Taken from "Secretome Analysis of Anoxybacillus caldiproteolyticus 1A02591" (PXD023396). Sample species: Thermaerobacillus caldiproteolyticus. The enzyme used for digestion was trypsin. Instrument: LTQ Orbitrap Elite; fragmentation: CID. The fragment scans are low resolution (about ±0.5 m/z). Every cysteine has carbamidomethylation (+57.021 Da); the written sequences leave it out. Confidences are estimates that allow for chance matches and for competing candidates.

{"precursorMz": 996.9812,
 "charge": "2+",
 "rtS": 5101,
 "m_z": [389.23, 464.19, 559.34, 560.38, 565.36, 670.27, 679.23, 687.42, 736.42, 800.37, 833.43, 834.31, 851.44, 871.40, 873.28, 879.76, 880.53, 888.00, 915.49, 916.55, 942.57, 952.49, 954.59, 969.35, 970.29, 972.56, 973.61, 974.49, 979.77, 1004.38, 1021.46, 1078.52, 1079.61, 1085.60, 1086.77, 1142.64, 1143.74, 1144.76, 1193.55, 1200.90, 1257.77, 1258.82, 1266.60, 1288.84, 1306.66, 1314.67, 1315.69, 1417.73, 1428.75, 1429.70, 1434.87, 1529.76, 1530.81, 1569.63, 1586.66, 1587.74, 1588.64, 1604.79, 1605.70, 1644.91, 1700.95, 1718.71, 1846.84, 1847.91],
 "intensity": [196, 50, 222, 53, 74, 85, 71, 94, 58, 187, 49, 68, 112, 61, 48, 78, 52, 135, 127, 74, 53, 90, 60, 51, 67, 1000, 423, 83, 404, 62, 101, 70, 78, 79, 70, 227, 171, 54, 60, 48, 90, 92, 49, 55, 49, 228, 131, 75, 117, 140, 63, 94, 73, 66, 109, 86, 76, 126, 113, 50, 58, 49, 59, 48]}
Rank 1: SFNDTNGDGIGDLQGIIEK, probability 0.99
Calculated monoisotopic mass: 1991.9436 Da; Precursor mass error: +2.1 ppm; Matched intensity: 70%; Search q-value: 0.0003; From protein: Alpha,alpha-phosphotrehalase (HNR31_002610, A0A7W0C0L9); Residues: 19-37; Organism: Thermaerobacillus caldiproteolyticus; Measured neutral mass: 1991.948 Da; Stretches of unproven order: S1-N3, G15-I16, I17-E18
Annotation: 389.23 y3; 464.19 b4; 559.34 y5; 560.38 y5 M+1; 565.36 b5; 679.23 b6; 687.42 y6; 736.42 b7; 800.37 y7; 833.43 b8-H2O; 834.31 b8-NH3; 851.44 b8; 915.49 y8; 916.55 y8 M+1; 954.59 y9-H2O; 972.56 y9; 973.61 y9 M+1; 1004.38 b10-NH3; 1021.46 b10; 1078.52 b11; 1085.60 y10; 1142.64 y11; 1143.74 y11 M+1; 1193.55 b12; 1257.77 y12; 1306.66 b13; 1314.67 y13; 1315.69 y13 M+1; 1417.73 b14-NH3; 1428.75 y14; 1529.76 y15; 1530.81 y15 M+1; 1586.66 b16-H2O; 1604.79 b16; 1605.70 b16 M+1; 1644.91 y16; 1846.84 b18; 1847.91 b18 M+1